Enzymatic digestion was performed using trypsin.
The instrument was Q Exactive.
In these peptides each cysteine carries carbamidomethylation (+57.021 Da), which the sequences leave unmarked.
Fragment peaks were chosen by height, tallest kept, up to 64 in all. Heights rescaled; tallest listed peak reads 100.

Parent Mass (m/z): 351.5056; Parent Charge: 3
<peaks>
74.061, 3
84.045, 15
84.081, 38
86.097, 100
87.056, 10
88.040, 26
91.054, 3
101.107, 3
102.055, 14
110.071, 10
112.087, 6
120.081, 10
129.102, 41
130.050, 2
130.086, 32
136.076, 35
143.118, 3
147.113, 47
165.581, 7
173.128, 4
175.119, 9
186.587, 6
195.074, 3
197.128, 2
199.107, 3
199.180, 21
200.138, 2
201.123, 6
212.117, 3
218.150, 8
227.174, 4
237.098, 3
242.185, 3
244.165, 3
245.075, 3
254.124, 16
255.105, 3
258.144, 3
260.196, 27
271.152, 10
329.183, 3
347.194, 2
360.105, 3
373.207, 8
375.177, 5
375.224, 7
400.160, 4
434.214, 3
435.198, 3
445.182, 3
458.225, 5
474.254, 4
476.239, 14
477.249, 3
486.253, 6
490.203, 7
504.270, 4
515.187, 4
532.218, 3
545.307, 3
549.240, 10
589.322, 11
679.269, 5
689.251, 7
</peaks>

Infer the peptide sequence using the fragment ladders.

The precursor appears at m/z 351.5056 with charge 3+; its neutral mass is 1051.495 Da.

The y series goes from the C-terminus, and its starting value is water plus a proton (19.018):
y1 147.113: +128.095 = K
y2 260.196: +113.083 = L/I
y3 375.224: +115.028 = D
y4 504.270: +129.046 = E
MH+ - last y ion: 548.23 = a stretch that the mass alone does not identify

The b ladder begins at 1.007 (a proton) and is read from the N-terminus:
b2 271.152: +270.145 = possibly N + R
b3 434.214: +163.062 = Y
b4 549.240: +115.026 = D

What the steps support is [gap 270.145]YDEDLK; they leave the rest open. Mass does not tell L from I, so L stands for either.

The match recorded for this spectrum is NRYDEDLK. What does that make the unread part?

270.145: NR, 270.144 by calculation
Total: 1051.493 Da calculated, 1051.495 Da from the precursor.

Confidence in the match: confident
Fragment assignments: y1^2 = 74.061; imm E-H2O = 84.045; imm K-NH3 = 84.081; imm L/I = 86.097; a1 = 87.056; imm D = 88.040; imm K = 101.107; imm E = 102.055; imm R-NH3 = 112.087; y1-H2O = 129.102; y1-NH3 = 130.086; imm Y = 136.076; y1 = 147.113; y2-H2O = 242.185; int DE = 245.075; b2-NH3 = 254.124; y2 = 260.196; b2 = 271.152; int DED = 360.105; y3 = 375.224; b3 = 434.214; int RYD = 435.198; b7-NH3^2 = 445.182; y4-H2O = 486.253; y4 = 504.270; b4-NH3 = 532.218; b4 = 549.240